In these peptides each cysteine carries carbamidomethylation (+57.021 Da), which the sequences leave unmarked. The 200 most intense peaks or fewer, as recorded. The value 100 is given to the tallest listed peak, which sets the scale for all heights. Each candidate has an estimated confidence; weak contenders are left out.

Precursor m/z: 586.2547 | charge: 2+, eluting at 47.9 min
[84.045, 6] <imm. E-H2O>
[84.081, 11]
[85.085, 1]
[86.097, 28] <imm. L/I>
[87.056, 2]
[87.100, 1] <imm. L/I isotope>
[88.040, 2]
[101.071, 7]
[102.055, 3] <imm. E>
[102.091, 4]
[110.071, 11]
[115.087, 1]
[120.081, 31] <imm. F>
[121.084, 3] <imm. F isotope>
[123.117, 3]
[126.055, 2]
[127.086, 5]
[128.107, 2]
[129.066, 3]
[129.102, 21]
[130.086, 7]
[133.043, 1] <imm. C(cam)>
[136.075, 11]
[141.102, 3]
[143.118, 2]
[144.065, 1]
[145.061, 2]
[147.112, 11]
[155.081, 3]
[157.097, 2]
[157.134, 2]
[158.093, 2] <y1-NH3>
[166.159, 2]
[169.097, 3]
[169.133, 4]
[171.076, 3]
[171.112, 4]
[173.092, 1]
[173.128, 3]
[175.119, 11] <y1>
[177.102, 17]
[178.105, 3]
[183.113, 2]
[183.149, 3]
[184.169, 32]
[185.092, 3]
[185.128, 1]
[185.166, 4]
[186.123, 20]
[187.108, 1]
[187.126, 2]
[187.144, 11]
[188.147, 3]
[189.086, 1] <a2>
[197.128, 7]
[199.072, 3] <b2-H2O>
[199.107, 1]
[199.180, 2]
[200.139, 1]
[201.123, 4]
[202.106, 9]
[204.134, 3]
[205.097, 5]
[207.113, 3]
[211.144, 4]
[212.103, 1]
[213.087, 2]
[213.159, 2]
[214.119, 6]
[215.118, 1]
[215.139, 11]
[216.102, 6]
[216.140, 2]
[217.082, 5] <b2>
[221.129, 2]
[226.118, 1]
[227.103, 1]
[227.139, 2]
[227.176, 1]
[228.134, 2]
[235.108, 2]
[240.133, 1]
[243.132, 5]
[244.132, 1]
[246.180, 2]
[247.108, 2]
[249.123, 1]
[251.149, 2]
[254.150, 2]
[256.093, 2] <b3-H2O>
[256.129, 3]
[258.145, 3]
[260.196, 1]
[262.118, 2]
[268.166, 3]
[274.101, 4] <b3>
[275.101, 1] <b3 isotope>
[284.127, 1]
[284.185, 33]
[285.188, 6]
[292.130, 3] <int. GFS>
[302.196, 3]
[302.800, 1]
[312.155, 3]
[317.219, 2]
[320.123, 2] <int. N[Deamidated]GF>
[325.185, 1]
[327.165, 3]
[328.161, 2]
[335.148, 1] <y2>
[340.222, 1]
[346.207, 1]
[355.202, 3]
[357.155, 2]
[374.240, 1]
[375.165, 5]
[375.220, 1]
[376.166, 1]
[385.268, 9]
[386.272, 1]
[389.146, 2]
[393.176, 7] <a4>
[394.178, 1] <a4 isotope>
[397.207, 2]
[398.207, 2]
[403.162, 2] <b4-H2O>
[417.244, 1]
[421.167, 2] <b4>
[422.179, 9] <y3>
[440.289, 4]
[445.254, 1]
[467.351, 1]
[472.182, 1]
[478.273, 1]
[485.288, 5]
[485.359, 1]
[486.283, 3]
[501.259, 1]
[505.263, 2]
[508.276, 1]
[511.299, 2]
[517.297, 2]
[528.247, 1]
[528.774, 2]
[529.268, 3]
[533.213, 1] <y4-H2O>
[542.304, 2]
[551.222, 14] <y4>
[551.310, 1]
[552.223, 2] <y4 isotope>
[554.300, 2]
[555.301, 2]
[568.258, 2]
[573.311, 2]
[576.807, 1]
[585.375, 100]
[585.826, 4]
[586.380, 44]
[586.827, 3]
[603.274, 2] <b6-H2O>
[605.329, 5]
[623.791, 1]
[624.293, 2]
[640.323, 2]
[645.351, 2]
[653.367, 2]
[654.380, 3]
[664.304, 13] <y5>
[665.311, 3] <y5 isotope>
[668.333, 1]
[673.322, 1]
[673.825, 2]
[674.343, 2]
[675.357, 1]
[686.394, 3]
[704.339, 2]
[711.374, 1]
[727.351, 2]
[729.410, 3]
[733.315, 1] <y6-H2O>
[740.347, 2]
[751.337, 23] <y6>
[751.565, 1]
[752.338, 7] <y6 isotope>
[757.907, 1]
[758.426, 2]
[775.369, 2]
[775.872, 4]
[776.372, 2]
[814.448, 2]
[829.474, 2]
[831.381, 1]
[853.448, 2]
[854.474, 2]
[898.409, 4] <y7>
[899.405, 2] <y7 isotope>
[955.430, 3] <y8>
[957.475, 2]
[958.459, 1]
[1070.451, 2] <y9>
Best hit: TN[Deamidated]GFSLESCR, confident
Modifications: deamidation on N2 | Elemental formula: C47H74N14O19S | Theoretical neutral mass: 1170.4975 Da | Bonds covered: 9 of 9 | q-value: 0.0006 | From protein: Calpain-1 catalytic subunit (Capn1, O35350) | Protein positions: 581-590 | Precursor neutral mass: 1170.495 Da | Residues the ladder does not order: none

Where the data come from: This sample is of Mus musculus origin. Sample details: strain: C57BL/6; material: jejunum enterocytes. Cleavage enzyme: trypsin. Fragmentation type: HCD.